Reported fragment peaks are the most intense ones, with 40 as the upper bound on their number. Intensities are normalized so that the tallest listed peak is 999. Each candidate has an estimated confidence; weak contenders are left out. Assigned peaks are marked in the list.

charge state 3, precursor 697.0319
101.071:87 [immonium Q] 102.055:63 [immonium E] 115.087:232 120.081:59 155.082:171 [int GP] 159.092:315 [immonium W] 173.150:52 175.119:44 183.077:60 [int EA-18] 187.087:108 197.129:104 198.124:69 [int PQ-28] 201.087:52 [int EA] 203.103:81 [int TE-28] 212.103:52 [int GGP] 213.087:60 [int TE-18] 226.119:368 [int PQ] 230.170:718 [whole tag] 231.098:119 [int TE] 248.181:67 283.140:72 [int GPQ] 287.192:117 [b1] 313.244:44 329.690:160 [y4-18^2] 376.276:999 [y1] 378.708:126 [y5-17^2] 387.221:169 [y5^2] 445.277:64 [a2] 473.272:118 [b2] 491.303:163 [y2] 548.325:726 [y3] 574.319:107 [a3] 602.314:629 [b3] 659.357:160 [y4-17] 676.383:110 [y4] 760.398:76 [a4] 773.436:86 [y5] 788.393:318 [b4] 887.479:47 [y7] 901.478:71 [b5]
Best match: (tmt)-GWEWITEAGGPQGDK(tmt)
Confidence: high
Mods: a TMT 6/10/11-plex tag on the N-terminus and a TMT 6/10/11-plex tag on K15
Chemical formula: C89[13C]8H143N21[15N]2O28
Intensity explained: 90%
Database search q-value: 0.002
Termini: one end was not made by the enzyme

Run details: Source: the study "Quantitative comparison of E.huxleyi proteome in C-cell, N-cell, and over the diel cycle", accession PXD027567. Material from Emiliania huxleyi was analysed. Peptides were generated by digestion with trypsin. Instrument = Q Exactive HF; fragmentation = HCD.